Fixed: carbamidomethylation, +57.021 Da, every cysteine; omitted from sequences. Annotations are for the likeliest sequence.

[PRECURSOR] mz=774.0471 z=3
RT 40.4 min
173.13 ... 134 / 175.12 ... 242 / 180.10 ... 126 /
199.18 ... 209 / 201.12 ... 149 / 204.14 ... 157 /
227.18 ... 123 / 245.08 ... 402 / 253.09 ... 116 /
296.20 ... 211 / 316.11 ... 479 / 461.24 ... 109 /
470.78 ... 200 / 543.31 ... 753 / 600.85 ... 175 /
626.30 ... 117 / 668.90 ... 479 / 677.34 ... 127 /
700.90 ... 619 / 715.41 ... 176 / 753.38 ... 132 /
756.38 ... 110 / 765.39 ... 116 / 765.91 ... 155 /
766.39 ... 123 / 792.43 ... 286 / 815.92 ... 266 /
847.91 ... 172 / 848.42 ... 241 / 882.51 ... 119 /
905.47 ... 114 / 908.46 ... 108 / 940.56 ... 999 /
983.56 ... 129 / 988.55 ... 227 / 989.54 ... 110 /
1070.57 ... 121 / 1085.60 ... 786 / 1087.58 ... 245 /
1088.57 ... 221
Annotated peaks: 199.18 = a2; 204.14 = y2; 227.18 = b2; 626.30 = b5; 815.92 = y14-64^2; 847.91 = y14^2; 848.42 = y14^2 M+1
Peptide call: IIM[Oxidation]HDPFAM[Oxidation]RPFFGYNFGK - 0.60
Measured neutral mass: 2319.119 Da

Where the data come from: Organism of origin: Homo sapiens. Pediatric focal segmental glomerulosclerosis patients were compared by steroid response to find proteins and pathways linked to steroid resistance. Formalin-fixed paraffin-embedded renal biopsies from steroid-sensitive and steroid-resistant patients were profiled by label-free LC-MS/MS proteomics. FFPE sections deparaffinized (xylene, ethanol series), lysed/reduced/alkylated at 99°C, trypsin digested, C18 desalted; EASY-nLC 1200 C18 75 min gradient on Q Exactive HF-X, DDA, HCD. Sample conditions: material: kidney biopsy, formalin-fixed paraffin-embedded; clinical group: focal segmental glomerulosclerosis (children). The peptides result from digestion with trypsin. Precursor fragmentation: HCD.